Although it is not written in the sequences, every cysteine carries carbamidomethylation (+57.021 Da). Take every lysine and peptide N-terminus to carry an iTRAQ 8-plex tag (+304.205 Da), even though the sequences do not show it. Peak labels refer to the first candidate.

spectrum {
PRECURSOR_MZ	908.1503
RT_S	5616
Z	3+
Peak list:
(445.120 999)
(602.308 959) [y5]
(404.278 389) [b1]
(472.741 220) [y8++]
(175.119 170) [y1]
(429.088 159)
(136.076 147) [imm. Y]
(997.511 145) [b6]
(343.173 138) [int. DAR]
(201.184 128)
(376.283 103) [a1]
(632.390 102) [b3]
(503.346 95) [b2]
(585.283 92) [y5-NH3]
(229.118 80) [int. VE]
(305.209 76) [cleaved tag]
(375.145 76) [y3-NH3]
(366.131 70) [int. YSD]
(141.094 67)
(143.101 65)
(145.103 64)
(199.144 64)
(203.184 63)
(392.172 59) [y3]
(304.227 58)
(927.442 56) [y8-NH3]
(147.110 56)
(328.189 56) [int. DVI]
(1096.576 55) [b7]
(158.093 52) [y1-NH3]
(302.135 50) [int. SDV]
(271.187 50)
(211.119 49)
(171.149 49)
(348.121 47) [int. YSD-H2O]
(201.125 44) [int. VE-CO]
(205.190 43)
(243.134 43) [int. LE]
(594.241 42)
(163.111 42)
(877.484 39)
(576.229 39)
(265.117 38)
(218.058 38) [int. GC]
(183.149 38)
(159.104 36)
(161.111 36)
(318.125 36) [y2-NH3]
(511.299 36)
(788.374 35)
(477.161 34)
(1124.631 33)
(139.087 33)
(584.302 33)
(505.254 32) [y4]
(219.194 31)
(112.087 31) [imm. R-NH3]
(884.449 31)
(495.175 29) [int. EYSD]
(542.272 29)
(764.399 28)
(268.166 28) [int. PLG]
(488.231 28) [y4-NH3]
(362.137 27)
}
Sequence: VVEYSDVILEVLDARDPLGCR [99%]
Chemical formula: C112[13C]7H196N31[15N]O38S; Theoretical neutral mass: 2721.4314 Da; Precursor mass error: -0.9 ppm; Bonds covered: 10 of 20; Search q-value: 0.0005; Measured neutral mass: 2721.429 Da

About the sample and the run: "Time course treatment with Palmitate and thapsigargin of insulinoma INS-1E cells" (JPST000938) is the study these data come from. Source organism: Rattus rattus. Conditions of this sample: material: INS-1E insulinoma cells; strain: INS-1E. Digestion enzyme: trypsin. Data were collected with HCD fragmentation on LTQ Orbitrap Velos.